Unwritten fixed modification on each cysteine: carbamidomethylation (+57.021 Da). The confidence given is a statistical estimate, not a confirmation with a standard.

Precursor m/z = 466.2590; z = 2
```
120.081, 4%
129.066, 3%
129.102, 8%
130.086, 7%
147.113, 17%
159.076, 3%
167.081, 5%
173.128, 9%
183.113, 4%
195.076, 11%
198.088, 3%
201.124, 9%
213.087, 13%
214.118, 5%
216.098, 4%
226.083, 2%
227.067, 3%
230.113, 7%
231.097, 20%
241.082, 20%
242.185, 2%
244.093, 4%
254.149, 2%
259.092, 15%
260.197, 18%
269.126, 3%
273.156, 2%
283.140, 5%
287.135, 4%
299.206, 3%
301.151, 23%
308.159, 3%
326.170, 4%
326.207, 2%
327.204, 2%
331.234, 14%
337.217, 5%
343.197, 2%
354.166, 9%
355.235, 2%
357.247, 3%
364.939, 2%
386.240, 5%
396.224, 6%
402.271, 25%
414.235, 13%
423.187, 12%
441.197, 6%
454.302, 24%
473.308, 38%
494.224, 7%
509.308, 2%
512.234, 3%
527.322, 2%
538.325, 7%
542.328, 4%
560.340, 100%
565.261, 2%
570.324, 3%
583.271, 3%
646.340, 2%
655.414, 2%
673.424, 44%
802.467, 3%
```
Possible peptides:
#1 EELSAAAIK (low)
#2 EEISAAAIK (low)
The I/L forms fit the peaks equally well.
Neutral mass: 930.503 Da
Marked peaks for the first candidate:
ion	m/z
y1-H2O	129.102
y1-NH3	130.086
y1	147.113
int. SA	159.076
int. LS-CO	173.128
int. LS-H2O	183.113
int. LS	201.124
int. AAA	214.118
int. SAA	230.113
a2	231.097
b2-H2O	241.082
y2-H2O	242.185
b2	259.092
y2	260.197
int. SAAA	301.151
int. AAAI	327.204
y3	331.234
y7++	337.217
int. LSAA	343.197
b3-H2O	354.166
y4	402.271
b4-H2O	441.197
y5	473.308
b5-H2O	512.234
y6-H2O	542.328
y6	560.340
b6-H2O	583.271
y7-H2O	655.414
y7	673.424
y8	802.467

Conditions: Source organism: Homo sapiens. Fragmentation by HCD.